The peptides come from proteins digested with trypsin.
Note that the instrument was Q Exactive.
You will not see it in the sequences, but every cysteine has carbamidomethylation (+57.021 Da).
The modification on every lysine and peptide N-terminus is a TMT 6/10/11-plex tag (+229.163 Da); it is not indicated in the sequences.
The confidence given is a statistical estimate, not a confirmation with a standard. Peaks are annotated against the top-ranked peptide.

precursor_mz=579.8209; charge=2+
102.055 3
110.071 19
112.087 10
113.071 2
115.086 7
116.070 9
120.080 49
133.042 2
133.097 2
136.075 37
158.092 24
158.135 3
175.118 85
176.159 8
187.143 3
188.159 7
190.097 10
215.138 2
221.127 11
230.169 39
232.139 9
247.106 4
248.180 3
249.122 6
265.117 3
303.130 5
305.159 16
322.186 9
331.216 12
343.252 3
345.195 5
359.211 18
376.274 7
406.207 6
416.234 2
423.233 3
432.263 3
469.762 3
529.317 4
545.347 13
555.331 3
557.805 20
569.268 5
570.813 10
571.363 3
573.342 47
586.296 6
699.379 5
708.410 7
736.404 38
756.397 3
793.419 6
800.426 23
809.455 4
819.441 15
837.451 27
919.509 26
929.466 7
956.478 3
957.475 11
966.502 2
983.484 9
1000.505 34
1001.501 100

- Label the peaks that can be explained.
  175.12,y1 +R
322.19,y2 +F
423.23,y3 +T
586.30,y4 +Y
699.38,y5 +I
800.43,y6 +T
359.21,b1 +E
573.34,b3 +TI
736.40,b4 +Y
837.45,b5 +T
158.09,y1-NH3
305.16,y2-NH3
406.21,y3-NH3
569.27,y4-NH3
555.33,b3-H2O
819.44,b5-H2O
966.50,b6-H2O
331.22,a1
432.26,a2
545.35,a3
708.41,a4
809.46,a5
570.81,prec-H2O++
187.14,internal-TI-CO
215.14,internal-TI
221.13,internal-TF-CO
247.11,internal-YT-H2O
249.12,internal-TF
265.12,internal-YT
102.06,E immonium
112.09,R-NH3 immonium
120.08,F immonium
136.08,Y immonium
230.17,intact tag

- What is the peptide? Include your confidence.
  ETIYTFR
Confidence: 0.99

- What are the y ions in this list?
  y1, y2, y3, y4, y5 and y6.

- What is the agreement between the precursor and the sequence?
  m/z (calc) = 579.8215; error = -1.0 ppm.

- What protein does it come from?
  Inositol-3-phosphate synthase (NEMVEDRAFT_v1g229609, A7S7W6), residues 43 to 49.